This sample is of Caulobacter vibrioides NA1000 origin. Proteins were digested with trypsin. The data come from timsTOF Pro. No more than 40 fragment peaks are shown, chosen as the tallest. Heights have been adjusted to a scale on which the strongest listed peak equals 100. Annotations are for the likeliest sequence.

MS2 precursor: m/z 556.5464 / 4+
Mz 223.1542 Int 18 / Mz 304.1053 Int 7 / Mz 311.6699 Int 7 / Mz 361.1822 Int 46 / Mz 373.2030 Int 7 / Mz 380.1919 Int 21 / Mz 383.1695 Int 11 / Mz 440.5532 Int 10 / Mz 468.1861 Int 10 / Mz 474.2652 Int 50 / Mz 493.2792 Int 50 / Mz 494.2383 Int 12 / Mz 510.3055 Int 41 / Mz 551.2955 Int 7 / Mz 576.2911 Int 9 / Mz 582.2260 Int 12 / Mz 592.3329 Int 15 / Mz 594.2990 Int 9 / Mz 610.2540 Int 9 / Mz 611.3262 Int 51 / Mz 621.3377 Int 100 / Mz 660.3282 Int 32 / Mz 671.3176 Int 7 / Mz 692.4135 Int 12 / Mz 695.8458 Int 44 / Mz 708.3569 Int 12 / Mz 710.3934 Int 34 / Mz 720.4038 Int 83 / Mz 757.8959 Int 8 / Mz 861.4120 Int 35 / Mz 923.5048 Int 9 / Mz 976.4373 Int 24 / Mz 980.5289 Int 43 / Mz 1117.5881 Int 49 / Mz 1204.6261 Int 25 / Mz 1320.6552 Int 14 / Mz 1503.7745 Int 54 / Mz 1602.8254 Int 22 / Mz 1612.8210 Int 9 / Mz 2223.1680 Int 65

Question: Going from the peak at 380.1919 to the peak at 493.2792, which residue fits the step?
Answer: It works out to 113.0873, which fits leucine or isoleucine (L/I) (residue mass 113.0841).

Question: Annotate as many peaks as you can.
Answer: y3 +GER = 361.1822, y4 +L = 474.2652, y5 +H = 611.3262, y6 +V = 710.3934, y8 +NV = 923.5048, y9 +G = 980.5289, y10 +H = 1117.5881, y10+++ = 373.2030, y11 +S = 1204.6261, y12++ +D = 660.3282, y12+++ = 440.5532, y13++ +A = 695.8458, y14 +I = 1503.7745, y15 +V = 1602.8254, b3 +HIE = 380.1919, b4 +L = 493.2792, b5 +Q = 621.3377, b6 +V = 720.4038, b15 = 1612.8210, y5-NH3 = 594.2990, a2 = 223.1542, a6 = 692.4135, prec = 2223.1680

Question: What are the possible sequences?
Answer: HIELQVIADSHGNVVHLGER
P(correct): 99%
Competing matches: none

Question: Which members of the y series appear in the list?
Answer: y3, y4, y5, y6, y8, y9, y10, y11, y12, y13, y14 and y15.